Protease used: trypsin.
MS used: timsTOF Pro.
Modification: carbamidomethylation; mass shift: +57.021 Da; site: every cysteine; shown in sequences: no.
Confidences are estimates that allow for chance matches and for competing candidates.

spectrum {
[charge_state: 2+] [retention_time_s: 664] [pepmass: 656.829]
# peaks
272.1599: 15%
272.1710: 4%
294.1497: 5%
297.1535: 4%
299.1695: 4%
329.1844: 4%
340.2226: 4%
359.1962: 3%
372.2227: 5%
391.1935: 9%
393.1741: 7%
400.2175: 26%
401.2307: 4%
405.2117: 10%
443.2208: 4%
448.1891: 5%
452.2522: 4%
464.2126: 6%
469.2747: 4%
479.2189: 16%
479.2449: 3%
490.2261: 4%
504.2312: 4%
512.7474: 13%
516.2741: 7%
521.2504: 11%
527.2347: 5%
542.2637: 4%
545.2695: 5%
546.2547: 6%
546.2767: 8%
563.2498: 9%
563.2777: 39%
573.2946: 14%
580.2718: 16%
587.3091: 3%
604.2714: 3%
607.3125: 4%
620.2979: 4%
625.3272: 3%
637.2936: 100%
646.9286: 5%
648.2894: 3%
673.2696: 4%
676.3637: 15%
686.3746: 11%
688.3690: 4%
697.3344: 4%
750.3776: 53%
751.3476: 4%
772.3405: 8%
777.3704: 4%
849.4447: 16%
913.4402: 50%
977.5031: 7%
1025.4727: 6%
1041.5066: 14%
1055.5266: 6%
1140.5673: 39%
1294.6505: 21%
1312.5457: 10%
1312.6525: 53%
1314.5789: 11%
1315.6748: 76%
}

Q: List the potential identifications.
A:
#1 TAVQYIGTGQM[Oxidation]K - 99%

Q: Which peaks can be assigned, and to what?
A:
y2: 294.15
y4: 479.22
y5: 580.27
y6: 637.29
y7: 750.38
y8: 913.44
y9: 1041.51
y9^2: 521.25
y10: 1140.57
b3: 272.16
b4: 400.22
b5: 563.28
b6: 676.36
y5-CH4SO: 516.27
y5-NH3: 563.25
y6-CH4SO: 573.29
y7-CH4SO: 686.37
y8-CH4SO: 849.44
y9-CH4SO: 977.50
y9-NH3^2: 512.75
b5-H2O: 545.27
b5-NH3: 546.25
a4: 372.22
precursor: 1312.65
internal AVQ: 299.17
internal VQY: 391.19
internal QYI: 405.21

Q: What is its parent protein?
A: Beta-ketoacyl-[acyl-carrier-protein] synthase III (fabH, B2UPJ0), residues 132 to 143.

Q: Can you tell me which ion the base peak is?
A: m/z 637.2936 is due to y6, that is, the last 6 residues (GTGQMK), charge 1+.

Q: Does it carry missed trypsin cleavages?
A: No missed sites.